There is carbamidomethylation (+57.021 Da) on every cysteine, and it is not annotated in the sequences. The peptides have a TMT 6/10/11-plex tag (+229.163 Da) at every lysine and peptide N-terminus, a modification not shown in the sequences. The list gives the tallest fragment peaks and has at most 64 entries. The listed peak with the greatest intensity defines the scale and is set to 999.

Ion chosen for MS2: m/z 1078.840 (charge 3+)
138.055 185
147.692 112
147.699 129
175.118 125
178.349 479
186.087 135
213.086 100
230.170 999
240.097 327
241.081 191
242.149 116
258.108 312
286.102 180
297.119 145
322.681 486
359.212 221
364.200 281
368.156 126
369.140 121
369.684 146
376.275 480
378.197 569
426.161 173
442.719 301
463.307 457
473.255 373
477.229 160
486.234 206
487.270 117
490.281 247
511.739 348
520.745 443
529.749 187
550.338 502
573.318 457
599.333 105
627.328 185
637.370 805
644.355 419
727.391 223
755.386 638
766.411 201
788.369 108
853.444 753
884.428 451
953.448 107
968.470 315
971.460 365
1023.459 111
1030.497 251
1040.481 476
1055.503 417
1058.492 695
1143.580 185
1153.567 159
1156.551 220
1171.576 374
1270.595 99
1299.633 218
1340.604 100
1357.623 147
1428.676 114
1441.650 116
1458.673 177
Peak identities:
- cleaved tag, 230.170
- b1, 359.212
- y1, 376.275
- y2, 463.307
- b2, 473.255
- y3, 550.338
- b4-CH4SO, 627.328
- y4, 637.370
- b5-CH4SO, 755.386
- y5, 766.411
- y6, 853.444
- b6-CH4SO, 884.428
- y7, 968.470
- b7-CH4SO, 971.460
- y8, 1055.503
- b8-CH4SO, 1058.492
- y9, 1156.551
- b9-CH4SO, 1171.576
- y10, 1270.595
- b10-CH4SO, 1299.633
- y11-NH3, 1340.604
- y11, 1357.623
- b11-CH4SO, 1428.676
- y12-NH3, 1441.650
- y12, 1458.673
Peptide call: ENM[+15.9949]AQESSIQEQGVTSNTSDSESSSK 0.99
Formula: C122[13C]8H214N34[15N]2O57S
Calculated monoisotopic mass: 3233.4883 Da
Matched intensity: 51%
Bonds covered: 14 of 25
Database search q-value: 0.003
Precursor neutral mass: 3233.498 Da

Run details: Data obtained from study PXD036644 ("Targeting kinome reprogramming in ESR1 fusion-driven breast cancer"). The study's record names Homo sapiens and Mus musculus. Conditions of this sample: material: patient-derived xenograft tumor; clinical group: ER-positive breast cancer; fraction: 04. For digestion, trypsin was used. MS/MS on LTQ Orbitrap, fragmentation by HCD.